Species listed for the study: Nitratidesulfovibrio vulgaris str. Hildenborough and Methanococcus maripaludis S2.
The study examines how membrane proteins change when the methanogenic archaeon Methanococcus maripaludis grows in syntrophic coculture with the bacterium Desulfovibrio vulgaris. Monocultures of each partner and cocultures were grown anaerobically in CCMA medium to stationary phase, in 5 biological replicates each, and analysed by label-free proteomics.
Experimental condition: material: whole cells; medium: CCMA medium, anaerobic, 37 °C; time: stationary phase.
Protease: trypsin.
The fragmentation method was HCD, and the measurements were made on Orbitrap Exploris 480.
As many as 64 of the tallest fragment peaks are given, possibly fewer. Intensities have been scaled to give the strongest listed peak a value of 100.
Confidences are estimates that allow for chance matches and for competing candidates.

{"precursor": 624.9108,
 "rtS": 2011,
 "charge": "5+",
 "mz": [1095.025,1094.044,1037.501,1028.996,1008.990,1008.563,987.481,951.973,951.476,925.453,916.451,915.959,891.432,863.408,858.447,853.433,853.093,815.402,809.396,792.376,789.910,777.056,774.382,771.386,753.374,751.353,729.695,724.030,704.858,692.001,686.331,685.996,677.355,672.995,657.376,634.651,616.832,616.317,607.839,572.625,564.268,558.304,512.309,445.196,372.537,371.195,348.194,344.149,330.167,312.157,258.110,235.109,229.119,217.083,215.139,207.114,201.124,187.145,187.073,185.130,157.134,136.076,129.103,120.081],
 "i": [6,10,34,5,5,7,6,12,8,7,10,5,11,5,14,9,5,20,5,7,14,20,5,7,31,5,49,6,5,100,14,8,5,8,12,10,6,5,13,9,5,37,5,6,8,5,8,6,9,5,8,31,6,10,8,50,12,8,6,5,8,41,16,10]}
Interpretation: AYLTDLDAAIGDADHGINMDRGFGKVQEK (very strong)
Molecular formula: C134H210N38O46S
Monoisotopic mass: 3119.4982 Da
Matched intensity: 81%
Backbone bonds with an ion: 15 of 28
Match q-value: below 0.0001
Protein match: DAK2 domain protein (DVU_0980, Q72DE9)
Species: Nitratidesulfovibrio vulgaris
Observed mass: 3119.518 Da
Stretches of unproven order: A1-Y2, G16-I17, N18-K29
What each peak is:
y19+++: 692.001
a2+: 207.114
y20+++: 729.695
Imm-Y: 136.076
y19++: 1037.501
b2+: 235.109
y21+++: 753.374
y23+++: 815.402
y22+++: 777.056
y1-H2O+: 129.103
y14++: 789.910
y15++: 858.447
y17++ isotope: 951.973
int DL-CO: 201.124
y25+++: 891.432
b9-H2O+: 916.451
int TD: 217.083
y20++: 1094.044
Imm-F: 120.081
y17+++: 634.651
y24+++ isotope: 853.433
y15+++: 572.625
int LTD: 330.167
int AI-CO: 157.134
y18+++: 672.995
b3+: 348.194
int LT-CO: 187.145
y17++: 951.476
int QE: 258.110
int LT: 215.139
b7+: 792.376
int DLD: 344.149
int TDLD: 445.196
int DL: 229.119
int DA: 187.073
b5+: 564.268
b8+: 863.408
y24+++: 853.093
y16++: 915.959
y12++: 704.858
int AI: 185.130
y19-NH3++: 1028.996
y18++: 1008.990
b7-H2O+: 774.382
b6+: 677.355
int LTD-H2O: 312.157
int LDAA: 371.195